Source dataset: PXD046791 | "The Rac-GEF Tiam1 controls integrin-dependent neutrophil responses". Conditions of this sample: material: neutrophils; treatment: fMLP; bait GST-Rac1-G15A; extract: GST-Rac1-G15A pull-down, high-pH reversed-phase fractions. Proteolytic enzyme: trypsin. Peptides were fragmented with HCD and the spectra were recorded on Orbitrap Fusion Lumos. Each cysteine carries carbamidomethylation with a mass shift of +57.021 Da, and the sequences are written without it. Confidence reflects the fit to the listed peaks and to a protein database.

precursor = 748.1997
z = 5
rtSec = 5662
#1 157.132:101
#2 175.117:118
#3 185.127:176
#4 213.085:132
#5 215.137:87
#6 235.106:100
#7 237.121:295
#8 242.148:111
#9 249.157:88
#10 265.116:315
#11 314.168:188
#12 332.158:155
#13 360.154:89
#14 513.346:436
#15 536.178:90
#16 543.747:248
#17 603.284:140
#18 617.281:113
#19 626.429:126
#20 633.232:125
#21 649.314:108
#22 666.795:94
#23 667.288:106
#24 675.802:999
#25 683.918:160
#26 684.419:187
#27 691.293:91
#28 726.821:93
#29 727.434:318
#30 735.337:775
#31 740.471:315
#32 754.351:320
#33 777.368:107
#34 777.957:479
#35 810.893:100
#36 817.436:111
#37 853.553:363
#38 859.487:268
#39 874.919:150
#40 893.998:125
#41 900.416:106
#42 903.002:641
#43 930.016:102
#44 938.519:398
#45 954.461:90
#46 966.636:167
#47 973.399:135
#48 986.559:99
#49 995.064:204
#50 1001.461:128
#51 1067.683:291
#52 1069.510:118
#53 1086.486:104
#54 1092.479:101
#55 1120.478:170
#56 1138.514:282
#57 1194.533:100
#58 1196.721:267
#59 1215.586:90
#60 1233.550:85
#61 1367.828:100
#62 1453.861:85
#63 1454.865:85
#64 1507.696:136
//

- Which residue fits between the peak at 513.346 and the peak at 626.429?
  Peak-to-peak difference 113.083; matches leucine or isoleucine (L/I), residue mass 113.084.

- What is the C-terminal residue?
  It is arginine (R).

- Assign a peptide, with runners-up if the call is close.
  IAELCANSIKDYELQLASYTSGLETLLNIPIKR
Confidence: near certain

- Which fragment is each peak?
  - 903.00: y16(2+)
- 777.96: y14(2+)
- 513.35: y4
- 938.52: y17(2+)
- 853.55: y7
- 754.35: b13(2+)
- 727.43: y13(2+)
- 740.47: y6
- 265.12: YT internal
- 237.12: YT-CO internal
- 1067.68: y9
- 859.49: y15(2+)
- 1196.72: y10
- 995.06: y18(2+)
- 314.17: b3
- 684.42: y12(2+)+i
- 185.13: b2
- 966.64: y8
- 683.92: y12(2+)
- 874.92: b15(2+)
- 1507.70: b13
- 626.43: y5
- 894.00: y16-H2O(2+)
- 175.12: y1
- 242.15: LQ internal
- 930.02: y17-NH3(2+)
- 157.13: a2
- 810.89: b14(2+)
- 986.56: y18-NH3(2+)
- 954.46: b9-H2O
- 1215.59: b11
- 215.14: TL internal
- 1454.87: y13+i
- 1453.86: y13

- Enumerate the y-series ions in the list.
  y1, y4, y5, y6, y7, y8, y9, y10, y12, y13, y14, y15, y16, y17 and y18.

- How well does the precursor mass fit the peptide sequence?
  The expected m/z is 748.2024, making the error -3.6 ppm.

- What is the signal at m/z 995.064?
  At m/z 995.064 the ion is y18(2+), which denotes the last 18 residues (LASYTSGLETLLNIPIKR), charge 2+.

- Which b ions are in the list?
  b2, b3, b11, b13, b14 and b15.